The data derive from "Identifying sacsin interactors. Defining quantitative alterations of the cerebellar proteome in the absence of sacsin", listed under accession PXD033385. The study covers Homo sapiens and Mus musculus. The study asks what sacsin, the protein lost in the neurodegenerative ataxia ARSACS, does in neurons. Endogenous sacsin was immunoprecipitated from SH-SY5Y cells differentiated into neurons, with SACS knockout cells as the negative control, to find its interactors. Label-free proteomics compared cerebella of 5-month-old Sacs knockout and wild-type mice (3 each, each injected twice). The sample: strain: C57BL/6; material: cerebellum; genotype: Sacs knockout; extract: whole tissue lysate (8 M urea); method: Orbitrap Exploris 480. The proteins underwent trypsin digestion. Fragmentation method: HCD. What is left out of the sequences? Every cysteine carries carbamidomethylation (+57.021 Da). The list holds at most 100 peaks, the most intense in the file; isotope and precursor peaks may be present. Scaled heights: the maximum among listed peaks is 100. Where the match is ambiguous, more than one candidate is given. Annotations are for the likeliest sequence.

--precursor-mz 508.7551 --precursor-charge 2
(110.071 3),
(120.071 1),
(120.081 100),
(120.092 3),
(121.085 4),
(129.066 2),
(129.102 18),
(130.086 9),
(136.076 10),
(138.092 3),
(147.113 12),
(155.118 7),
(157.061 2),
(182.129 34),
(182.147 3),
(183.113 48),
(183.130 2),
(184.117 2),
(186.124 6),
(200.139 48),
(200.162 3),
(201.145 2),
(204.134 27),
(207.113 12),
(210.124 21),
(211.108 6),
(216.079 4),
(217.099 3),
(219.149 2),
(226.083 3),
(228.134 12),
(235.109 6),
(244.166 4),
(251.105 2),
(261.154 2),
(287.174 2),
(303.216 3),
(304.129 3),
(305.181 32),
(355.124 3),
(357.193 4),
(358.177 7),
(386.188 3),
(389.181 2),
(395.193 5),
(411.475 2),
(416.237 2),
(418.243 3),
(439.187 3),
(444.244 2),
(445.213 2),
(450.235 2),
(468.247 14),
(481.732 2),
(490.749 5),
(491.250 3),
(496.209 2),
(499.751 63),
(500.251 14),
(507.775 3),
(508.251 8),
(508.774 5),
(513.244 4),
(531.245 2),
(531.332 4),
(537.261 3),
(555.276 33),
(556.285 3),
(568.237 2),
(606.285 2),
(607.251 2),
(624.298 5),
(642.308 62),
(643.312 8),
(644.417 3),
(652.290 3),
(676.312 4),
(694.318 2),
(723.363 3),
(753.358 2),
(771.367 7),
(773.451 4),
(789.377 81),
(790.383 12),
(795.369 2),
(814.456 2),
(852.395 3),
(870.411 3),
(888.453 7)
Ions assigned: 120.081 is immonium F, 121.085 is immonium F+i, 129.102 is y1-H2O, 130.086 is y1-NH3, 136.076 is immonium Y, 147.113 is y1, 186.124 is y2-H2O, 200.139 is a2, 201.145 is a2+i, 204.134 is y2, 207.113 is internal-FS-CO, 210.124 is b2-H2O, 211.108 is b2-NH3, 217.099 is internal-FS-H2O, 228.134 is b2, 235.109 is internal-FS, 287.174 is y3-H2O, 305.181 is y3, 357.193 is b3-H2O, 358.177 is b3-NH3, 386.188 is y7-H2O²⁺, 395.193 is y7²⁺, 450.235 is y4-H2O, 468.247 is y4, 499.751 is p-H2O²⁺, 500.251 is p-H2O²⁺+i, 537.261 is y5-H2O, 555.276 is y5, 556.285 is y5+i, 624.298 is y6-H2O, 642.308 is y6, 643.312 is y6+i, 694.318 is b6-H2O, 771.367 is y7-H2O, 789.377 is y7, 790.383 is y7+i, 795.369 is b7-H2O, 852.395 is b8-H2O, 888.453 is y8
Peptide candidates: {"QVFSSYTGK": "99%"}
Modifications: none; Formula: C46H69N11O15; Precursor mass error: -1.8 ppm; Bond coverage: 8 of 8; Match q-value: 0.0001; Observed mass: 1015.496 Da